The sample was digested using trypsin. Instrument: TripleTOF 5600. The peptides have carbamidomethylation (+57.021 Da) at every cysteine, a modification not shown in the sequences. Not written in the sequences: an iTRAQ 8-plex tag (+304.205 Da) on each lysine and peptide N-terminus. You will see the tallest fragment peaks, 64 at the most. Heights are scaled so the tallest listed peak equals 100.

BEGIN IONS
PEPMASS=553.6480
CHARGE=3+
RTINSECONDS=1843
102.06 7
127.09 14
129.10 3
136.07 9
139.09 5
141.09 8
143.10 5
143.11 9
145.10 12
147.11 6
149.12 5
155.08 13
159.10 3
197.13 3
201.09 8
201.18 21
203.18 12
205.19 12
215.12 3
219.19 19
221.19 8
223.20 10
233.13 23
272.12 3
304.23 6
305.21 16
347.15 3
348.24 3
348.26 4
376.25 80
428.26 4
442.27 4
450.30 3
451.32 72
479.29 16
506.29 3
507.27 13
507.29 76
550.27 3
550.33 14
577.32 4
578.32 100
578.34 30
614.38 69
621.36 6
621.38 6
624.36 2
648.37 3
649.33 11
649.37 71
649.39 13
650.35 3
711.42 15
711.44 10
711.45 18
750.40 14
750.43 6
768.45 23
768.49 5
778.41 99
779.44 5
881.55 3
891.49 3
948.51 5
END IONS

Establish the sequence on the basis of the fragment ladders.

The 3+ precursor at m/z 553.6480 corresponds to a neutral mass of 1657.922 Da.

With water plus a proton (19.018) as the starting point, the y ladder from the C-terminus reads:
y1 451.32: +432.30 = K(+304.21)
y2 614.38: +163.06 = Y
y3 711.44: +97.06 = P
y4 768.45: +57.01 = G
y5 881.55: +113.10 = L/I
Delta mass, final y ion to intact peptide (MH+): 777.38 = a gap (residues unknown)

From the N-terminus, the b series, with one proton (1.007) as its origin:
b1 376.25: +375.24 = A with the terminal +304.21
b2 507.29: +131.04 = M
b3 578.32: +71.03 = A
b4 649.37: +71.05 = A
b5 778.41: +129.04 = E
b6 891.49: +113.08 = L/I
b7 948.51: +57.02 = G
From the final b ion to the full peptide (MH+, water subtracted): 692.41 = a gap (residues unknown)

Peptide matched to the spectrum: AMAAELGPYK, computed mass 1657.932 Da. The ladders do not distinguish L from I.

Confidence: confident
Peak annotations: 451.32: y1; 614.38: y2; 711.44: y3; 768.45: y4; 881.55: y5; 376.25: b1; 507.29: b2; 578.32: b3; 649.37: b4; 778.41: b5; 891.49: b6; 948.51: b7; 348.26: a1; 479.29: a2; 550.33: a3; 127.09: internal GP-CO; 155.08: internal GP; 201.09: internal AE; 272.12: internal AAE; 102.06: immonium E; 136.07: immonium Y; 305.21: tag ion